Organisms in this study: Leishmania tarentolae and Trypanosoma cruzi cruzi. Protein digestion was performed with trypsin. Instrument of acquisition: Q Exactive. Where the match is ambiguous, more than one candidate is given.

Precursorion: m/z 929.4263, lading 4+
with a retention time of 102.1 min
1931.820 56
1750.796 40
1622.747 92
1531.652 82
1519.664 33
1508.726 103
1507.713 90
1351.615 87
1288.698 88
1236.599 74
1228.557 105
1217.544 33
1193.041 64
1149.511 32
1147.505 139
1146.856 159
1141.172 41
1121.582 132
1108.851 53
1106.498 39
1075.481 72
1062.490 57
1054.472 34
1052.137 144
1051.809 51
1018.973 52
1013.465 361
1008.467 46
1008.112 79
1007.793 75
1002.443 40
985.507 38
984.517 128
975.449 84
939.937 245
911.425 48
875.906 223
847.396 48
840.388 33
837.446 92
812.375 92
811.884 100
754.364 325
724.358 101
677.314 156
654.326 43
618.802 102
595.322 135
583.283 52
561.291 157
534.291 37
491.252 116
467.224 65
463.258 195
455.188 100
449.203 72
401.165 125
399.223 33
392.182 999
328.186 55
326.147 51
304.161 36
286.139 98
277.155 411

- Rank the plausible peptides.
  - YIDVADPNNEKASSSSSAGAGAN(deam)GVDDHFLEKYER: almost certain, 99%

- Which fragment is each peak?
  {"b2": 277.155, "int(DVA)": 286.139, "y2": 304.161, "int(PNN)": 326.147, "int(IDV)": 328.186, "b3": 392.182, "int(IDVA)": 399.223, "int(DVAD)": 401.165, "int(PNNE)": 455.188, "a4": 463.258, "y3": 467.224, "b4": 491.252, "int(LEKY)": 534.291, "y8^2+": 561.291, "int(PNNEK)": 583.283, "y4": 595.322, "y9^2+": 618.802, "int(PNNEKA)": 654.326, "b6": 677.314, "y5": 724.358, "y12^2+": 754.364, "y13^2+": 811.884, "y6": 837.446, "y14^2+": 847.396, "y15^2+": 875.906, "y16^2+": 911.425, "y17^2+": 939.937, "y18^2+": 975.449, "y7": 984.517, "b9": 1002.443, "y29^3+": 1013.465, "y19^2+": 1018.973, "y30^3+": 1051.809, "y30^3+ isotope": 1052.137, "y20^2+": 1062.490, "y31^3+": 1075.481, "y8": 1121.582, "y33^3+": 1146.856, "y22^2+": 1149.511, "y23^2+": 1193.041, "y24^2+": 1228.557, "y9": 1236.599, "y10": 1351.615, "y12": 1507.713, "y12 isotope": 1508.726, "y29^2+": 1519.664, "y13": 1622.747, "y15": 1750.796}

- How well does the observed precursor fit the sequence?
  The theoretical value, m/z 929.4252, yields a relative error of +1.2 ppm.

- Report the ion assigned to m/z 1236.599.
  m/z 1236.599 corresponds to y9, i.e. the last 9 residues (DHFLEKYER), charge 1+.

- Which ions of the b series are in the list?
  b2, b3, b4, b6 and b9.

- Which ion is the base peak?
  You are looking at b3 at m/z 392.182, which corresponds to the first 3 residues (YID), charge 1+.